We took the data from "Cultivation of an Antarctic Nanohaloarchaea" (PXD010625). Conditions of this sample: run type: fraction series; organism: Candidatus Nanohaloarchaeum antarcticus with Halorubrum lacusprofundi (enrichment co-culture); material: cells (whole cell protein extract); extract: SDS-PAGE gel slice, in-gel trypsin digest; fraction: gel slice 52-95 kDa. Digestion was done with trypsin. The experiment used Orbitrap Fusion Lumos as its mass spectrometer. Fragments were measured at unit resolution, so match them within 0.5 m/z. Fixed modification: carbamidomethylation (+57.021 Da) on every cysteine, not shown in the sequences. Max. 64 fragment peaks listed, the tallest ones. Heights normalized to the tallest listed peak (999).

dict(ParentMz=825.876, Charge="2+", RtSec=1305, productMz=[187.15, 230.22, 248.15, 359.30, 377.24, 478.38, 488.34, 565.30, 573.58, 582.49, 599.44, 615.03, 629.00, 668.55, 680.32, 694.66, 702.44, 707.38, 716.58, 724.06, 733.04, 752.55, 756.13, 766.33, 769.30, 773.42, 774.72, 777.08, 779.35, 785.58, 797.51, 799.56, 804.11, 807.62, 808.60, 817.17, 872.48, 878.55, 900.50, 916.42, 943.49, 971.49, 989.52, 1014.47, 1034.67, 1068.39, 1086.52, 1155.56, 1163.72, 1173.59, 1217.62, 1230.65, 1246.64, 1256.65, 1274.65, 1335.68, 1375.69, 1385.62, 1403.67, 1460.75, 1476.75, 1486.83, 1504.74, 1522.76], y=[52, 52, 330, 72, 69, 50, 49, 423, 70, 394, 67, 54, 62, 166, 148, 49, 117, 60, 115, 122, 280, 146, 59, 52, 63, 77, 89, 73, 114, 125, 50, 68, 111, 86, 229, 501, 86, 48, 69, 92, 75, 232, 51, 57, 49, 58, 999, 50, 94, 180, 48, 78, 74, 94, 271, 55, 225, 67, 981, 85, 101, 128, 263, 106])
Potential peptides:
1) GEEGDQ[Deamidated]RVVDSTETK (confident, 99%)
Molecular formula: C65H107N19O31; Share of listed intensity explained: 74%; Order taken from the database: G4-D5
Identified fragments: 187.15 b2; 230.22 y2-H2O; 248.15 y2; 359.30 y3-H2O; 377.24 y3; 478.38 y4; 488.34 b5; 565.30 y5; 582.49 y10++; 668.55 y12++; 680.32 y6; 702.44 b13++; 724.06 y13-H2O++; 733.04 y13++; 773.42 b7; 779.35 y7; 797.51 y14++; 817.17 prec-H2O++; 872.48 b8; 878.55 y8; 943.49 a9; 971.49 b9; 1034.67 y9; 1068.39 b10-H2O; 1086.52 b10; 1155.56 b11-H2O; 1163.72 y10; 1173.59 b11; 1246.64 a12; 1256.65 b12-H2O; 1274.65 b12; 1335.68 y12; 1375.69 a13; 1385.62 b13-H2O; 1403.67 b13; 1504.74 b14